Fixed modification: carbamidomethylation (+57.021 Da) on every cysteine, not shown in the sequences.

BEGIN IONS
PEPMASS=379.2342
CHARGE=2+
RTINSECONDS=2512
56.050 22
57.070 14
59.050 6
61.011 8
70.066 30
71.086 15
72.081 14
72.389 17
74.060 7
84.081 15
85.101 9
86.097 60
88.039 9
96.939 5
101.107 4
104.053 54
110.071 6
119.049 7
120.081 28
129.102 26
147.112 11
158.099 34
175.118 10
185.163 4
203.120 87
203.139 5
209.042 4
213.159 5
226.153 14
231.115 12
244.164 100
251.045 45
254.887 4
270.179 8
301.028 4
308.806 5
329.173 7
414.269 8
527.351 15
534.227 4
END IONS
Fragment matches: imm P = 70.07; imm V = 72.08; imm K-NH3 = 84.08; imm L/I = 86.10; imm K = 101.11; imm M = 104.05; y1-H2O = 129.10; y1 = 147.11; internal-VI-CO = 185.16; a2 = 203.12; internal-VI = 213.16; y2-H2O = 226.15; b2 = 231.12; y2 = 244.16; internal-VIG = 270.18; y4 = 414.27; y5 = 527.35
Peptide call: MVIGIPK, probability 98%
Theoretical neutral mass: 756.4568 Da; Intensity explained: 63%; Backbone bonds with an ion: 4 of 6; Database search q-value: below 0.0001; Organism: Nitrospira moscoviensis; Neutral mass: 756.454 Da; Order not shown by the fragments: M1-V2, G4-I5

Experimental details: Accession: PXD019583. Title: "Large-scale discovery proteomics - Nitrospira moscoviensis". The sample comes from Nitrospira moscoviensis. Experimental condition: run type: fraction series; strain: M-1; genome: NZ_CP011801.1; material: cells; medium: NOB mineral salts medium with nitrite; setting: membrane bioreactor, steady state; extract: soluble protein fraction, high pH reversed-phase fractionated; fraction: high pH fraction 6. Protein digestion was performed with trypsin. Which instrument? Q Exactive.